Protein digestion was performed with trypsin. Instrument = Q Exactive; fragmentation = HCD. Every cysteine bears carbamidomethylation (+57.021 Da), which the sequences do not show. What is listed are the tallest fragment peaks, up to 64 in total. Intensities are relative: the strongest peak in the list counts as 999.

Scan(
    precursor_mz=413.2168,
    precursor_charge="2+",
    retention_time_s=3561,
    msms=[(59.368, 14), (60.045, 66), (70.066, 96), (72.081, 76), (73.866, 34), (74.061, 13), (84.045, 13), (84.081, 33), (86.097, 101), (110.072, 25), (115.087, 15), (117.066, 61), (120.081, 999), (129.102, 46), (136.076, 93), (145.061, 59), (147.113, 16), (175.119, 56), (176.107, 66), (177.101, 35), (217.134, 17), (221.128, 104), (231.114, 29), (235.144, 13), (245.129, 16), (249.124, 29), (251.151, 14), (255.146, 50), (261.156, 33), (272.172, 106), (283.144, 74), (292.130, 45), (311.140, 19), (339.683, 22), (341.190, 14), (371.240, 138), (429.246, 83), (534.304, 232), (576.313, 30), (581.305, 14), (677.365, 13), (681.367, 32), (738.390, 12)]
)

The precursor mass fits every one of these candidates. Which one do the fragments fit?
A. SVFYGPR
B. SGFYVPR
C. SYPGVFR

B: SGFYVPR. Looking at matched b and y ions, we get 3 for A, 9 for B and 2 for C.

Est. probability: 99%
Ions assigned:
- 60.045: a1
- 70.066: imm. P
- 72.081: imm. V
- 117.066: a2
- 120.081: imm. F
- 136.076: imm. Y
- 145.061: b2
- 175.119: y1
- 255.146: y2-17
- 272.172: y2
- 283.144: FY-28 internal
- 292.130: b3
- 311.140: FY internal
- 341.190: y5(2+)
- 371.240: y3
- 534.304: y4
- 681.367: y5
- 738.390: y6